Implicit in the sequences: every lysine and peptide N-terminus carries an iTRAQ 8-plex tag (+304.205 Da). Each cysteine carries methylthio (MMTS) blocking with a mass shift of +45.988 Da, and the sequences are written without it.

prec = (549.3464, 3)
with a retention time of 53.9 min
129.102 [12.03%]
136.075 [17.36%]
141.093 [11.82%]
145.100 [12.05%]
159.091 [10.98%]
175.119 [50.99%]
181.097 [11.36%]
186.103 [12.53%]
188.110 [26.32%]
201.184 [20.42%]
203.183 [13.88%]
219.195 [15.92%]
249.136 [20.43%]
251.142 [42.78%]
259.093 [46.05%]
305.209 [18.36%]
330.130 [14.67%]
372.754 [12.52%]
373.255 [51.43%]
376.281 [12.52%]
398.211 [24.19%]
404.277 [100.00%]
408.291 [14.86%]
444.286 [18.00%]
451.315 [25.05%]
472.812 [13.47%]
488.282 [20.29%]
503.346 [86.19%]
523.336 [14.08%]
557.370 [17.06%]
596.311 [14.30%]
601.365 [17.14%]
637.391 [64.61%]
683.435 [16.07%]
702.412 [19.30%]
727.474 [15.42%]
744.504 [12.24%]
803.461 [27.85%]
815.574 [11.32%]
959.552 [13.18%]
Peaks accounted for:
y1	175.119
y3	373.255
y4	488.282
y5	601.365
y6	702.412
y7	803.461
y9	959.552
b4	744.504
b4^2+	372.754
b6^2+	472.812
b7^2+	523.336
b9^2+	637.391
b2-NH3	557.370
b4-NH3	727.474
Sequence: RLLGVTTLDVVR
Confidence in the match: near certain
Modified residues: only the fixed ones
Calculated monoisotopic mass: 1645.0193 Da
Explained intensity: 36%
Bonds covered: 8 of 11
Precursor neutral mass: 1645.017 Da
Residues whose order the peaks leave open: R1-L3

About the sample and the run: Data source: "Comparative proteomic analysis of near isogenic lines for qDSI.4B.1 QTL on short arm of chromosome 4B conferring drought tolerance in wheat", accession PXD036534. Sample from Triticum aestivum. Conditions of this sample: strain: near-isogenic line pair qDSI.4B.1-8; material: flag leaf; time: 7 days after anthesis; fraction: 8. Proteins were proteolysed with trypsin. The instrument was Q Exactive HF.